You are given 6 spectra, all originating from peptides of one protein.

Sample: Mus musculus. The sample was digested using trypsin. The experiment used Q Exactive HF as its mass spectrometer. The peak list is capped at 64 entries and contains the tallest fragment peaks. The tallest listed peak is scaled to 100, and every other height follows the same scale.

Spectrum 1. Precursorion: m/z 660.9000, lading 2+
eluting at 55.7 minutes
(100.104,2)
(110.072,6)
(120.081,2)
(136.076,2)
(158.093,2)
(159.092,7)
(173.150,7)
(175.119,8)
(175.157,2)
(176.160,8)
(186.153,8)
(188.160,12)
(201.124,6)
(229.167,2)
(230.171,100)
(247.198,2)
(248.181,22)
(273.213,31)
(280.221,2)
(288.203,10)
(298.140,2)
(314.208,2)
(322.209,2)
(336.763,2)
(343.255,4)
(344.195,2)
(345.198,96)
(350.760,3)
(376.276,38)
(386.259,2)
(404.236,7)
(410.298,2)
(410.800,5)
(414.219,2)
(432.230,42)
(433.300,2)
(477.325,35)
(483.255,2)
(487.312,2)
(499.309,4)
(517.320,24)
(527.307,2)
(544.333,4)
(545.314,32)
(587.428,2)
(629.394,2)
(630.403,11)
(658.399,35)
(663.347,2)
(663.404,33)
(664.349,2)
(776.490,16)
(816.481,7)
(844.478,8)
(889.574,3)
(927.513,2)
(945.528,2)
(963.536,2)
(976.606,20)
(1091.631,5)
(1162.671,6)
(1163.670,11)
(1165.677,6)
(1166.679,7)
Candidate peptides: {"[+229.1629]-N[+0.9840]SILWTK[+229.1629]": "secure, 99%"}
Peak labels:
ion	m/z
imm W	159.092
int(SI)	201.124
whole tag	230.171
int(SIL)	314.208
b1	345.198
y1	376.276
a2	404.236
b2-18	414.219
b2	432.230
y2	477.325
a3	517.320
b3-18	527.307
b3	545.314
a4	630.403
b4	658.399
y3	663.404
y4	776.490
a5	816.481
b5	844.478
y5	889.574
b6-18	927.513
b6	945.528
y6	976.606

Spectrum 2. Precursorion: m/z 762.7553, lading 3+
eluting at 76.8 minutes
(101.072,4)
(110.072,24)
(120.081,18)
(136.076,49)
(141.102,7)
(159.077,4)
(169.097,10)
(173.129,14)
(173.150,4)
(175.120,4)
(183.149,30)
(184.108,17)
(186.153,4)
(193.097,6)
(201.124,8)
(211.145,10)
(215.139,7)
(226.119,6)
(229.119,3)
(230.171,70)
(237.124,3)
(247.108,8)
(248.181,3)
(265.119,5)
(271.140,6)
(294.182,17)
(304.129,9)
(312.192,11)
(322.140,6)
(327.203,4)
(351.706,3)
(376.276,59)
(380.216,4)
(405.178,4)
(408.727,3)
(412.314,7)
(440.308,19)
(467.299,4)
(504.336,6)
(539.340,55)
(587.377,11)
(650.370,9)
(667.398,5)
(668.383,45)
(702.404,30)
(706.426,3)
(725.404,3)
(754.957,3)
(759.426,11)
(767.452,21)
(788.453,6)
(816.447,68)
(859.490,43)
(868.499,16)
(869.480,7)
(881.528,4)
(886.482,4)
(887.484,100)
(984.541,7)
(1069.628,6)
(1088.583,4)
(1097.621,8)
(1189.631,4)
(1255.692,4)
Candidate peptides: {"[+229.1629]-PLFDGGAPITGYTVEYK[+229.1629]": "secure, 99%"}
Peak labels:
ion	m/z
imm F	120.081
imm Y	136.076
int(AP-28)	141.102
int(TG)	159.077
int(AP)	169.097
int(TV-28)	173.129
int(PI-28)	183.149
int(TV)	201.124
int(PI)	211.145
int(IT)	215.139
int(GAP)	226.119
int(VE)	229.119
whole tag	230.171
int(YT-28)	237.124
int(YT-18)	247.108
int(YT)	265.119
int(PIT-18)	294.182
int(TGY-18)	304.129
int(PIT)	312.192
int(TGY)	322.140
y1	376.276
a2	412.314
b2	440.308
y2	539.340
b3	587.377
y3-18	650.370
y3	668.383
b4	702.404
b5	759.426
y4	767.452
a6	788.453
b6	816.447
a7	859.490
y5	868.499
b7-18	869.480
b7	887.484
b8	984.541
a9	1069.628
y7	1088.583
b9	1097.621
y8	1189.631
b11	1255.692

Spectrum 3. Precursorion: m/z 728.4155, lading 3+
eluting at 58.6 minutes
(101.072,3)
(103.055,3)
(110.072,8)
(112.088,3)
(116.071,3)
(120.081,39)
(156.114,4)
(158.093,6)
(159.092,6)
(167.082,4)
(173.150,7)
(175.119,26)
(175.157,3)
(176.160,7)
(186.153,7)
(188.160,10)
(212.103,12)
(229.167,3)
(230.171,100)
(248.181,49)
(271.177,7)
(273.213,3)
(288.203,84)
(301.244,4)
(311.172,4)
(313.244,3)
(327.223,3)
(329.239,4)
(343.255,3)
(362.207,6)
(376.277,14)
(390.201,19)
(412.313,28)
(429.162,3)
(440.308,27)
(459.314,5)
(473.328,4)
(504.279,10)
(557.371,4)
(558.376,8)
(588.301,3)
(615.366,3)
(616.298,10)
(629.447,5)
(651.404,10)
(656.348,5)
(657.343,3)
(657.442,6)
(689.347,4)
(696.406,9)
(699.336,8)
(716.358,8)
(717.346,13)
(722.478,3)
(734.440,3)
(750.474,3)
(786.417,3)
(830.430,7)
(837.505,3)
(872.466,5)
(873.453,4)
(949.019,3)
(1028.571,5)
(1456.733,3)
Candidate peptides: {"[+229.1629]-PIPNVSWSK[+229.1629]PDTDLR": "secure, 99%"}
Peak labels:
ion	m/z
imm R-17	112.088
y1-17	158.093
imm W	159.092
y1	175.119
whole tag	230.171
y2-17	271.177
y2	288.203
int(PNV)	311.172
b1	327.223
a2	412.313
int(PDTD)	429.162
b2	440.308
y4	504.279
b4	651.404
y6-17	699.336
y6	716.358
a5	722.478
b9^2	734.440
b5	750.474
b6	837.505
y13^2	872.466

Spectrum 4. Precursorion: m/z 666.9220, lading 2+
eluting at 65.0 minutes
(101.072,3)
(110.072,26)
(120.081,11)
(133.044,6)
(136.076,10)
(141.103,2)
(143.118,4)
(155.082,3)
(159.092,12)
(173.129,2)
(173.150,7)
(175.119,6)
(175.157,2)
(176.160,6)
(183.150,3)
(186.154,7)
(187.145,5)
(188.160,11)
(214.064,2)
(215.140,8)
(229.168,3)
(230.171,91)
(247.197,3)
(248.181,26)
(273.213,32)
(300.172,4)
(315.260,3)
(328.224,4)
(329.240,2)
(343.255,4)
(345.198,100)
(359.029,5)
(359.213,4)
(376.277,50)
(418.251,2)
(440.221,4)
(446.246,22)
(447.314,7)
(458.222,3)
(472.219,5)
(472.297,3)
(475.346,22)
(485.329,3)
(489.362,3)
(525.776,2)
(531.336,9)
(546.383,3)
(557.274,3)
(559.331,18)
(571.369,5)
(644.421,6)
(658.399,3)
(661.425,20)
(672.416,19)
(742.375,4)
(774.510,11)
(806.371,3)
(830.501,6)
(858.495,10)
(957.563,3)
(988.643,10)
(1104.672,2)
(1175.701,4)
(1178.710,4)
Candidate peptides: {"[+229.1629]-N[+0.9840]TILWVK[+229.1629]": "secure, 99%"}
Peak labels:
ion	m/z
imm W	159.092
int(TI-28)	187.145
int(TI)	215.140
whole tag	230.171
int(LW)	300.172
int(TIL)	328.224
b1	345.198
y1	376.277
a2	418.251
b2	446.246
y2	475.346
a3	531.336
b3	559.331
a4	644.421
y3	661.425
b4	672.416
y4	774.510
a5	830.501
b5	858.495
b6	957.563
y6	988.643

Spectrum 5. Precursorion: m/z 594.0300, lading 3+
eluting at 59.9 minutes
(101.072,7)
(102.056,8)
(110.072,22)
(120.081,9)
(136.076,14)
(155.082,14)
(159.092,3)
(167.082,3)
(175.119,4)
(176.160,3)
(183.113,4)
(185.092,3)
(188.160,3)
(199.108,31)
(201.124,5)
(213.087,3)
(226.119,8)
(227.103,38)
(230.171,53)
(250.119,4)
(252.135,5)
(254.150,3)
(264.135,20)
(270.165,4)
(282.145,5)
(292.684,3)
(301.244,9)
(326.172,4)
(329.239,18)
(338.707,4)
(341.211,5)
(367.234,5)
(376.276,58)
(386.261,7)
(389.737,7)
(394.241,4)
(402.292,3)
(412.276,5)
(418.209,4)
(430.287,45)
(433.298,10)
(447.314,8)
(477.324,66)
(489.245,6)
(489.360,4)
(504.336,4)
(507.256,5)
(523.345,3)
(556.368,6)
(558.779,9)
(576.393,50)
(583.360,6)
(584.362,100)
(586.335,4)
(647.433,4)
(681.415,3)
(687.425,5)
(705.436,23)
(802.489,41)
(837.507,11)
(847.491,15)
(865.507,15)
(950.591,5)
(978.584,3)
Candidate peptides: {"[+229.1629]-VTPGPPSIPEVTK[+229.1629]": "secure, 99%"}
Peak labels:
ion	m/z
imm E	102.056
int(PG)	155.082
int(PS-18)	167.082
int(SI-18)	183.113
int(PS)	185.092
int(TP)	199.108
int(SI)	201.124
int(PE)	227.103
whole tag	230.171
int(PGP)	252.135
int(PPS-18)	264.135
int(PPS)	282.145
a1	301.244
int(PEV)	326.172
b1	329.239
y1	376.276
a2	402.292
b2-18	412.276
b2	430.287
y2	477.324
a4	556.368
y3	576.393
b4	584.362
b5	681.415
y4-18	687.425
y4	705.436
y5	802.489
a7	837.507
b7-18	847.491
b7	865.507
a8	950.591
b8	978.584

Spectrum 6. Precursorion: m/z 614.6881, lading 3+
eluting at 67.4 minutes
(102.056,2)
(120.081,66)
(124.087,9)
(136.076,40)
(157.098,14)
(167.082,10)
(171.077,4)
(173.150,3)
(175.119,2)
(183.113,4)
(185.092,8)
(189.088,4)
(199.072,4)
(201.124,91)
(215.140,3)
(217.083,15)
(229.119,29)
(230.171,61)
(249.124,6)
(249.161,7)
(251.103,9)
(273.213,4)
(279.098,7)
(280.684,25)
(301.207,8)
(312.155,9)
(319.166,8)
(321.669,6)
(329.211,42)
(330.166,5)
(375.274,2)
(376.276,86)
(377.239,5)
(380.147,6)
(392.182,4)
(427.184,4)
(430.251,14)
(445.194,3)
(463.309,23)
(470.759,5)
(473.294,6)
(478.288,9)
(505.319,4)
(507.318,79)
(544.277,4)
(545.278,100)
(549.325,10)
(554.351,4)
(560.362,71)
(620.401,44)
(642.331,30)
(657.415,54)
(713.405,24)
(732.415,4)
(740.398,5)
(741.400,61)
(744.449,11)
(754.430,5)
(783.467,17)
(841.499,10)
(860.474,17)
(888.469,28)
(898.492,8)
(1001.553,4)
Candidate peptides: {"[+229.1629]-AEDPVFLPSPPSK[+229.1629]": "secure, 99%"}
Peak labels:
ion	m/z
imm E	102.056
imm F	120.081
int(PS-28)	157.098
int(PS-18)	167.082
int(PS)	185.092
whole tag	230.171
a1	273.213
y3^2	280.684
b1	301.207
int(DPV)	312.155
y4^2	329.211
y1	376.276
b2	430.251
y2	463.309
b3	545.278
y3	560.362
b4	642.331
y4	657.415
a5	713.405
b5	741.400
y5	744.449
y6	841.499
a6	860.474
b6	888.469
b7	1001.553

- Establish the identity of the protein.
  Titin (Ttn, A2ASS6).